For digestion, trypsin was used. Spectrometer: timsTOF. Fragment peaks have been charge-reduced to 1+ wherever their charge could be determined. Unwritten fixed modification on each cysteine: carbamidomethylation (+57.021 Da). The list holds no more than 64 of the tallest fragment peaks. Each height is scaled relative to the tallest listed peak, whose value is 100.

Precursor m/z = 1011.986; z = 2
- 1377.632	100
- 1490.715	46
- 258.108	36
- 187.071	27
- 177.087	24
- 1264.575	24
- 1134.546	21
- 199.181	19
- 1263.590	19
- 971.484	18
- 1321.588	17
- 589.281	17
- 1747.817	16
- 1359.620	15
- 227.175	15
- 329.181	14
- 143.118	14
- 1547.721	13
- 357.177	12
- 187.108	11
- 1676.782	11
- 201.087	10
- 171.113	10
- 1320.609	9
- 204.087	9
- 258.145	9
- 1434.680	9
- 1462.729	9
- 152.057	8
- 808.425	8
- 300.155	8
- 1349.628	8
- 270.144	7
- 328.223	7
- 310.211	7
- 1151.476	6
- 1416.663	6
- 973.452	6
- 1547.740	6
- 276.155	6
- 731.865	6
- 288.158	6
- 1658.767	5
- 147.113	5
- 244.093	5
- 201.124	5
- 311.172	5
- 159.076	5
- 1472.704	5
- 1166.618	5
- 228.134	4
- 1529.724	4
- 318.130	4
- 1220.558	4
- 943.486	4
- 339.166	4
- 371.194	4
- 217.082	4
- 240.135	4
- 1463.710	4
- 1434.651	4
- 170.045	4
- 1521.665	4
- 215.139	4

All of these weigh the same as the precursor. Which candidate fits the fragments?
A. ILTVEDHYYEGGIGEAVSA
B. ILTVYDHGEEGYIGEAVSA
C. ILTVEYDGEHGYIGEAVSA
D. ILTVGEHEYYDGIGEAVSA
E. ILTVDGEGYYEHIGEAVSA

ILTVEDHYYEGGIGEAVSA, option A.

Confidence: very high
Fragment ions:
| m/z | ion |
|---|---|
| 1377.63 | b(12) |
| 1490.72 | b(13) |
| 258.11 | internal-GEA |
| 187.07 | internal-EG |
| 177.09 | y(2) |
| 1134.55 | b(9) |
| 199.18 | a(2) |
| 1263.59 | b(10) |
| 971.48 | b(8) |
| 1747.82 | b(16) |
| 1359.62 | b(12)-H2O |
| 227.18 | b(2) |
| 329.18 | y(4)-H2O |
| 143.12 | internal-GI-CO |
| 357.18 | internal-EGGI |
| 187.11 | internal-VS |
| 1676.78 | b(15) |
| 201.09 | internal-EA |
| 171.11 | internal-GI |
| 1320.61 | b(11) |
| 258.15 | y(3)-H2O |
| 1462.73 | a(13) |
| 808.43 | b(7) |
| 300.16 | internal-IGE |
| 328.22 | b(3) |
| 310.21 | b(3)-H2O |
| 1547.74 | b(14) |
| 276.16 | y(3) |
| 1658.77 | b(15)-H2O |
| 244.09 | internal-EGG |
| 201.12 | internal-TV |
| 159.08 | y(2)-H2O |
| 1472.70 | b(13)-H2O |
| 228.13 | internal-GGI |
| 1529.72 | b(14)-H2O |
| 943.49 | a(8) |
| 371.19 | internal-IGEA |
| 215.14 | internal-LT |